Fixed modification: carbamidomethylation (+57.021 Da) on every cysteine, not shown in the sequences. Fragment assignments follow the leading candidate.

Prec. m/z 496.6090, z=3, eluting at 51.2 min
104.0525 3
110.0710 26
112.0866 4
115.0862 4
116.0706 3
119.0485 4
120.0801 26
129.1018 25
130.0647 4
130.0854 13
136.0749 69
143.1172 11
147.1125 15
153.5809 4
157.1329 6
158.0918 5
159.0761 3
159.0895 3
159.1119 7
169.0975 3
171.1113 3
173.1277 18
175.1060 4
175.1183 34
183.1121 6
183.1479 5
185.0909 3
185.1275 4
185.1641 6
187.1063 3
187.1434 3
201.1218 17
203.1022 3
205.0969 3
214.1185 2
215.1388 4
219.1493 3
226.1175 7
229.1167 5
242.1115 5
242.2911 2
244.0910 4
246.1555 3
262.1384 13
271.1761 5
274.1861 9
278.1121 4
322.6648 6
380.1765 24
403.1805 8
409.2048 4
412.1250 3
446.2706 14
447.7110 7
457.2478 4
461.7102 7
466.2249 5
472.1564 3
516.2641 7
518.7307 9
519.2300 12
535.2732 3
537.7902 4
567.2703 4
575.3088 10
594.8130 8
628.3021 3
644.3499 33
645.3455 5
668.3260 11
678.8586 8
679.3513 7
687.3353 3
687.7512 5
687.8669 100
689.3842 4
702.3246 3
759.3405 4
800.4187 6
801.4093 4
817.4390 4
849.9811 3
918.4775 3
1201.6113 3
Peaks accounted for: 175.1183: y1, 446.2706: y4, 575.3088: y5, 817.4390: y7, 918.4775: y8, 537.7902: y9^2+, 594.8130: y10^2+, 644.3499: y11^2+, 687.8669: y12^2+, 201.1218: b2, 800.4187: b7, 457.2478: b8^2+, 158.0918: y1-NH3, 271.1761: y2-NH3, 678.8586: y12-H2O^2+, 679.3513: y12-NH3^2+, 183.1121: b2-H2O, 173.1277: a2, 112.0866: imm. R-NH3
ID: ISVNRTELESALR (99%)
Formula: C62H110N20O22
Mass error: -3.5 ppm
Explained intensity: 38%
Source protein: Beta sliding clamp (dnaN, A0A0K2G663)
Protein positions: 265-277
Observed mass: 1486.805 Da
Order not shown by the fragments: S10-L12
Looks chimeric with: HAGHIQDYNYITTGFDK, charge 4, m/z 495.73; its peaks: 147.1125: y1, 262.1384: y2, 403.1805: b4, 409.2048: y3, 466.2249: y4, 516.2641: b5, 567.2703: y5

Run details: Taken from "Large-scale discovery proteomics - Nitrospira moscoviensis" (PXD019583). Sample from Nitrospira moscoviensis. The sample: run type: fraction series; strain: M-1; genome: NZ_CP011801.1; material: cells; medium: NOB mineral salts medium with nitrite; setting: membrane bioreactor, steady state; extract: soluble protein fraction, high pH reversed-phase fractionated; fraction: high pH fraction 4. Proteins were subjected to digestion with trypsin. The spectra were recorded on Q Exactive.